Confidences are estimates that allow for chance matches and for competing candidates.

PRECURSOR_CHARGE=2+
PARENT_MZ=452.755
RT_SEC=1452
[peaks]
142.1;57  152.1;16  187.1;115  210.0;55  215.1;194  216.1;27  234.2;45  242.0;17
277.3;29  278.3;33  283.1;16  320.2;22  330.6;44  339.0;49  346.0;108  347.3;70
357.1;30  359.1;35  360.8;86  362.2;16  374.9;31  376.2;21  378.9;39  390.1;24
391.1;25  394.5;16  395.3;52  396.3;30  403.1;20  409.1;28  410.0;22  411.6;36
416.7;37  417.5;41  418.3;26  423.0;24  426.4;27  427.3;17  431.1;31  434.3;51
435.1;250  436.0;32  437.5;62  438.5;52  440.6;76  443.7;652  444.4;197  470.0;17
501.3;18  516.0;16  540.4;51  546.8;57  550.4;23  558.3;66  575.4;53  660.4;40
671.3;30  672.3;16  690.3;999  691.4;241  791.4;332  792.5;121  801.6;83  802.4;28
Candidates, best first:
1) ITDDILSK - confident, 98%
Mods: none
Elemental formula: C39H69N9O15
Monoisotopic mass: 903.4913 Da
Bonds covered: 5 of 7
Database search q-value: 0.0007
Species: Trypanosoma brucei
Neutral mass: 903.495 Da
Residues whose order the peaks leave open: D4-I5, S7-K8
Peak identities: 234.2 (y2); 347.3 (y3); 575.4 (y5); 690.3 (y6); 346.0 (y6^2+); 791.4 (y7); 215.1 (b2); 671.3 (b6); 187.1 (a2); 443.7 (p-18^2+); 691.4 (y6 M+1); 792.5 (y7 M+1)

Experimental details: Sample source (organism): Trypanosoma brucei. Sample conditions: material: cell lysate; treatment: affinity pull-down with TbUMSBP2 bait; extract: high-salt eluate, SDS-PAGE gel band, tryptic digest. The enzyme used for digestion was trypsin. Spectra were recorded on LTQ Orbitrap using CID fragmentation. Fragment masses are of low resolution, good to about 0.5 m/z.